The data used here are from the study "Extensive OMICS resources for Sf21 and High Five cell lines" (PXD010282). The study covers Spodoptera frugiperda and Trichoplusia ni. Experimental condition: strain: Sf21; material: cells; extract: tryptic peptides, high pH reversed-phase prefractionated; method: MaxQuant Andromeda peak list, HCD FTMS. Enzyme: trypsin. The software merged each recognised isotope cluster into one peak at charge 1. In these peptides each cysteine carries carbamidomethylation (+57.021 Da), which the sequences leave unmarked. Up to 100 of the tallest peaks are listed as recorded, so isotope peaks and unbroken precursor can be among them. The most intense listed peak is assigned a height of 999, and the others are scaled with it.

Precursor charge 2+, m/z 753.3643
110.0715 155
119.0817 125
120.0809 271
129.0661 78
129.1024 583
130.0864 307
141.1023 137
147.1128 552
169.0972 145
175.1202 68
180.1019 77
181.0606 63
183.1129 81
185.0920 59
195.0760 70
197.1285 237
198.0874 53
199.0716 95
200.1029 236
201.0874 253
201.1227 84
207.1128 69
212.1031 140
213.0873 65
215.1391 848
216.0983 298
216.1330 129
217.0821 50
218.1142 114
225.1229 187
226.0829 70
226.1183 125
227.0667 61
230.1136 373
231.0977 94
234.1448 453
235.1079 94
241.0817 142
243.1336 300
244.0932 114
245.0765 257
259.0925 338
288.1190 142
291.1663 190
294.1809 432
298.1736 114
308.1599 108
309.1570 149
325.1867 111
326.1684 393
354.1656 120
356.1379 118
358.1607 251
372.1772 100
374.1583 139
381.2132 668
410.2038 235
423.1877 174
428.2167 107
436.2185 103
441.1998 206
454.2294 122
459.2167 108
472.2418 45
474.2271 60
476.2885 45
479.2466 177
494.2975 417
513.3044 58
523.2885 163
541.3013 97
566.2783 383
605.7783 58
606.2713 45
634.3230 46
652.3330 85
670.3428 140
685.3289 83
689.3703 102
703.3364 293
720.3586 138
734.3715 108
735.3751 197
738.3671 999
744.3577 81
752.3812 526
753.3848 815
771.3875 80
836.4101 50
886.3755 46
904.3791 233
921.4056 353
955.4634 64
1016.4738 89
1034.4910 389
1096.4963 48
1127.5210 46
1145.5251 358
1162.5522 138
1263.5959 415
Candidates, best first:
- ELTQIW[Dioxidation]HSSTGSK - 90%
Elemental formula: C64H100N18O24; Monoisotopic mass: 1504.7158 Da; Intensity explained: 37%; Bond coverage: 10 of 12; Protein match: Motile sperm domain-containing protein 2-like (LOC118281058, A0A2H1WZP6); Order taken from the database: E1-L2, S9-T10
Peaks accounted for: 110.07 imm H, 129.10 y1-H2O, 130.09 y1-NH3, 147.11 y1, 215.14 a2, 216.13 y2-H2O, 225.12 b2-H2O, 234.14 y2, 243.13 b2, 291.17 y3, 326.17 b3-H2O, 454.23 b4-H2O, 472.24 b4, 479.25 y5, 566.28 y6, 685.33 y7-H2O, 703.34 y7, 744.36 p-H2O^2, 904.38 y8-NH3, 921.41 y8, 1016.47 y9-H2O, 1034.49 y9, 1096.50 b9-H2O, 1145.53 y10-NH3, 1162.55 y10, 1263.60 y11